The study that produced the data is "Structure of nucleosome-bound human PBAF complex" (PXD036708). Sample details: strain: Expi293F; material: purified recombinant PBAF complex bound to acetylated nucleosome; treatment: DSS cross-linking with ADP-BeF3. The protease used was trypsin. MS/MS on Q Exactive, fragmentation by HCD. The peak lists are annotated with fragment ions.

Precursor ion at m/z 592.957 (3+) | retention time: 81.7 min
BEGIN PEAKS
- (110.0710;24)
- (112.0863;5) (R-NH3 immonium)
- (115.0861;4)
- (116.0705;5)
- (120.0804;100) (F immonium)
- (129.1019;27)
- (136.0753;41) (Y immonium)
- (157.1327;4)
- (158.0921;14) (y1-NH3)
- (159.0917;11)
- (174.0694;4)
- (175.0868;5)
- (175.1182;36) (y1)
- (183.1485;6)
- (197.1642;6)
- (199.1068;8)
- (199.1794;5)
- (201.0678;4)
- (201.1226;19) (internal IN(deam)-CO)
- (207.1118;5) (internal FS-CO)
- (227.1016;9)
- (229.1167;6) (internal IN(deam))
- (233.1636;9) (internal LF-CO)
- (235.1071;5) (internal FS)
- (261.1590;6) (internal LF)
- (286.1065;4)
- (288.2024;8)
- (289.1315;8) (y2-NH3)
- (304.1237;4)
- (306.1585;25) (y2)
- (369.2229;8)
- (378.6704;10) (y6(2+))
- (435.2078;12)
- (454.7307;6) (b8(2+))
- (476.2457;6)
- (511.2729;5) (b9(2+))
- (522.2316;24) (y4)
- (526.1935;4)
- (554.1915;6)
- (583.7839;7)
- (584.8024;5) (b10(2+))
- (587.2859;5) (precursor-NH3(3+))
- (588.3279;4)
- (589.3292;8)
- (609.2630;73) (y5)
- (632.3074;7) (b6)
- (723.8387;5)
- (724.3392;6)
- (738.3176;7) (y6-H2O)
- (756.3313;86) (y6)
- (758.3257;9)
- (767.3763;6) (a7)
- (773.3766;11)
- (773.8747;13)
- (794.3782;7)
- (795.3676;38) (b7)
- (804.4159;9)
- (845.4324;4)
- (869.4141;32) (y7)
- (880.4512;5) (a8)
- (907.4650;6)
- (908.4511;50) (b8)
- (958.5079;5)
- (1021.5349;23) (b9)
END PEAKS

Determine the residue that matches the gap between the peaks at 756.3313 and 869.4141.
A difference of 113.0828 is observed; it matches leucine or isoleucine (L/I), residue mass 113.0841.

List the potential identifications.
KIN(deam)MSGYILFSSEMR
ID confidence: 95%